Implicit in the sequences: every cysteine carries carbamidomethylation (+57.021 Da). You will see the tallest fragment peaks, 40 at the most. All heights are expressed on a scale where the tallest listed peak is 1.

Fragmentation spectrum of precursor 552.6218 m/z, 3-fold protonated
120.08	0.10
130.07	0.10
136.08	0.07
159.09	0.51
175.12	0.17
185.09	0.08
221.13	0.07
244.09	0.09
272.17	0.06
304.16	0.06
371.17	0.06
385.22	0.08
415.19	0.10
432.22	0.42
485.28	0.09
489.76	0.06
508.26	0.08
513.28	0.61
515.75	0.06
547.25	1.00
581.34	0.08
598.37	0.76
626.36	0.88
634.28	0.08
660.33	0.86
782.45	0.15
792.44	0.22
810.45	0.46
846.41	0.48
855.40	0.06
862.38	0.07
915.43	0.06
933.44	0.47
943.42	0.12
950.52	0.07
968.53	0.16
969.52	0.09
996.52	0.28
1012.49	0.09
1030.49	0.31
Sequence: IRDQLPSWIDQER
Probability correct: 99%
Other candidates: none
Modifications: none | Calculated monoisotopic mass: 1654.8427 Da | Mass error: +0.5 ppm | Share of listed intensity explained: 89% | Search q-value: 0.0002 | Precursor neutral mass: 1654.844 Da | Order not shown by the fragments: I1-D3
Explained peaks:
120.08	0.10 = n/a
130.07	0.10 = n/a
136.08	0.07 = n/a
159.09	0.51 = immonium W
175.12	0.17 = y1
185.09	0.08 = internal PS
221.13	0.07 = n/a
244.09	0.09 = internal DQ
272.17	0.06 = n/a
304.16	0.06 = y2
371.17	0.06 = internal PSW
385.22	0.08 = b3
415.19	0.10 = y3-NH3
432.22	0.42 = y3
485.28	0.09 = a4
489.76	0.06 = b8-H2O++
508.26	0.08 = n/a
513.28	0.61 = b4
515.75	0.06 = y8++
547.25	1.00 = y4
581.34	0.08 = n/a
598.37	0.76 = a5
626.36	0.88 = b5
634.28	0.08 = n/a
660.33	0.86 = y5
782.45	0.15 = a7
792.44	0.22 = b7-H2O
810.45	0.46 = b7
846.41	0.48 = y6
855.40	0.06 = n/a
862.38	0.07 = n/a
915.43	0.06 = y7-H2O
933.44	0.47 = y7
943.42	0.12 = n/a
950.52	0.07 = n/a
968.53	0.16 = a8
969.52	0.09 = n/a
996.52	0.28 = b8
1012.49	0.09 = y8-H2O
1030.49	0.31 = y8

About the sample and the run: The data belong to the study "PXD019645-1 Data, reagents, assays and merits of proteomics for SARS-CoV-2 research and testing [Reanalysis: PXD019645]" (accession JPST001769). Digest: trypsin. Instrument for these spectra: Orbitrap Fusion Lumos.